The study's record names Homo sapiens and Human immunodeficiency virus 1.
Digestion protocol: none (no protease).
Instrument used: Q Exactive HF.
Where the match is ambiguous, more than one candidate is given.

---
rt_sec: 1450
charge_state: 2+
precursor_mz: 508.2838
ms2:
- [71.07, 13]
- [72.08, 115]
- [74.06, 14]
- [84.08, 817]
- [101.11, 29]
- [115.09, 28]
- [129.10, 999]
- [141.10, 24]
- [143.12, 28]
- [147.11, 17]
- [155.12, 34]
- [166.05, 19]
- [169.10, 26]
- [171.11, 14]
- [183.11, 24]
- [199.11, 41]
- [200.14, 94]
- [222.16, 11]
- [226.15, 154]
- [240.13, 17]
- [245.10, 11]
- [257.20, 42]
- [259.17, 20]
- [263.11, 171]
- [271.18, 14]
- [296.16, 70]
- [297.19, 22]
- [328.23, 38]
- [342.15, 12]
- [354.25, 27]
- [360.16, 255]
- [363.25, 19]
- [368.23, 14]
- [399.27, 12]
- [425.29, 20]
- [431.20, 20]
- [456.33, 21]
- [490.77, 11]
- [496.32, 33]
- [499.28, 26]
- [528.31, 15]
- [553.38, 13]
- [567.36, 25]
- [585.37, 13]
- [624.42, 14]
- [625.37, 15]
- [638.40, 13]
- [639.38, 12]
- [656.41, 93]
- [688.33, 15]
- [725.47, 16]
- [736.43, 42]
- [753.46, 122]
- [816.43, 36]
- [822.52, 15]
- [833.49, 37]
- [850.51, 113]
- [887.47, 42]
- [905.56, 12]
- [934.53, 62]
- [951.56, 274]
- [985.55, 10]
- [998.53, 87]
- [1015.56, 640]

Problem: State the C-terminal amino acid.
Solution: M (methionine).

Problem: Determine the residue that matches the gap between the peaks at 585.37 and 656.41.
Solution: Subtraction gives 71.04, which matches the residue mass of alanine (A) (71.04).

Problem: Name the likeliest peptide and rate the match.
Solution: KAKKEAPPM(ox)
Reliability: high, 99%

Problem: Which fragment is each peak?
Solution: y1+ 166.05, y2+ 263.11, y3+ 360.16, y4+ 431.20, y6+ 688.33, y7+ 816.43, y8+ 887.47, b2+ 200.14, b3+ 328.23, b4+ 456.33, b5+ 585.37, b6+ 656.41, b7+ 753.46, b8+ 850.51, y2-CH4SO+ 199.11, y2-H2O+ 245.10, y3-CH4SO+ 296.16, y3-H2O+ 342.15, b2-NH3+ 183.11, b5-H2O+ 567.36, b6-H2O+ 638.40, b6-NH3+ 639.38, b7-NH3+ 736.43, b7-H2O++ 368.23, b8-NH3+ 833.49, a1+ 101.11, a7+ 725.47, a8+ 822.52, prec-H2O++ 499.28, prec+ 1015.56, imm(K-NH3) 84.08